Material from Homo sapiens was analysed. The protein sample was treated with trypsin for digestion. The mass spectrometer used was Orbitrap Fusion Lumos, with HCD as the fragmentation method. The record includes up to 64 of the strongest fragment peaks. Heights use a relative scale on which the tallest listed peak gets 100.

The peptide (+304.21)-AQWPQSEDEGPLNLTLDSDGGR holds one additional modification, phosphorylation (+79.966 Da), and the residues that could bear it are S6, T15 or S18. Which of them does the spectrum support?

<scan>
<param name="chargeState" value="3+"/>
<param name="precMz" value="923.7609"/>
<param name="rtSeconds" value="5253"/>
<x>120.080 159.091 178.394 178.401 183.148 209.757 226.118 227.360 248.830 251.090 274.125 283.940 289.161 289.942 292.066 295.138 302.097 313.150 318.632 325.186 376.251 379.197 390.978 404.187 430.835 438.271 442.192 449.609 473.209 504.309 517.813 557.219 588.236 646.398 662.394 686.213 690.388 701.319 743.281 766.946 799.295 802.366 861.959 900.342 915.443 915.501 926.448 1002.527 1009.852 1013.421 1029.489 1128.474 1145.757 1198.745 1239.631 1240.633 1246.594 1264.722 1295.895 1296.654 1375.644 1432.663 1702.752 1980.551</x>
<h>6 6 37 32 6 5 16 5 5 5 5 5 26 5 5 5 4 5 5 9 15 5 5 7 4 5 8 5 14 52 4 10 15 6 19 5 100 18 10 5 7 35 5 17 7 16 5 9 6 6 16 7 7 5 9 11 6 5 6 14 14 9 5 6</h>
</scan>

The ion evidence from y6+ at 686.213 and y7+ at 799.295 matches a modified S18 and not a modification on T15. Placement on S18 fits y8+ at 900.342, b6+ at 1002.527 and b9+ at 1375.644; placement on S6 does not. Site: S18. Peptide: (+304.21)-AQWPQSEDEGPLNLTLDS(+79.97)DGGR.

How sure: secure
Interpreted peaks: 690.388 is b3+, 504.309 is b2+, 802.366 is y8-H3PO4+, 289.161 is y3+, 662.394 is a3+, 701.319 is y7-H3PO4+, 900.342 is y8+, 915.501 is b5+, 226.118 is internal PQ, 1029.489 is y10-H3PO4+, 588.236 is y6-H3PO4+, 376.251 is b1+, 1296.654 is y13-H3PO4+, 1375.644 is b9+, 473.209 is y5-H3PO4+, 1240.633 is y12-H3PO4+ iso1, 557.219 is internal PQSED, 1002.527 is b6+, 325.186 is internal PLN, 1432.663 is b10+, 1239.631 is y12-H3PO4+, 442.192 is internal PQSE, 404.187 is y4+, 799.295 is y7+, 915.443 is y9-H3PO4+, 1246.594 is b8+, 159.091 is Imm-W, 1013.421 is y9+, 438.271 is internal PLNL, 313.150 is internal PQS, 686.213 is y6+, 295.138 is internal PQS-H2O, 302.097 is internal DEG